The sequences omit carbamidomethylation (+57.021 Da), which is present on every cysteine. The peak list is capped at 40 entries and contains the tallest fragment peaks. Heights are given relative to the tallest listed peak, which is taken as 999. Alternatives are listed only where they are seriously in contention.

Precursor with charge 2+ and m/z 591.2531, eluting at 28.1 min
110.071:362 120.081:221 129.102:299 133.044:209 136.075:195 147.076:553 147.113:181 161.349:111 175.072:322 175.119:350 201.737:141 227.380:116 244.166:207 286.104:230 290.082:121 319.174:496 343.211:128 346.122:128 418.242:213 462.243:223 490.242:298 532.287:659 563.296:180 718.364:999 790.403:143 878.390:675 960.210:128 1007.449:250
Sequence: SSECWNVGSR
Chance of being right: 99%
Elemental formula: C47H72N16O18S
Precursor error: -1.2 ppm
Share of listed intensity explained: 59%
Backbone bonds with an ion: 7 of 9
Species: Homo sapiens
Specificity: one end was not made by the enzyme
Matched peaks: y6 at 718.36 | y7 at 878.39 | y5 at 532.29 | a2 at 147.08 | y3 at 319.17 | y1 at 175.12 | b2 at 175.07 | b3-H2O at 286.10 | y4 at 418.24 | immonium C(cam) at 133.04 | EC internal at 290.08

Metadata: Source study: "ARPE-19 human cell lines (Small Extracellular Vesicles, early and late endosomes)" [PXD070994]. The sample under study is from Homo sapiens. Sample conditions: strain: ARPE-19; material: late endosomes; genotype: wild type. Proteolytic enzyme: trypsin. Acquisition was done on Q Exactive HF.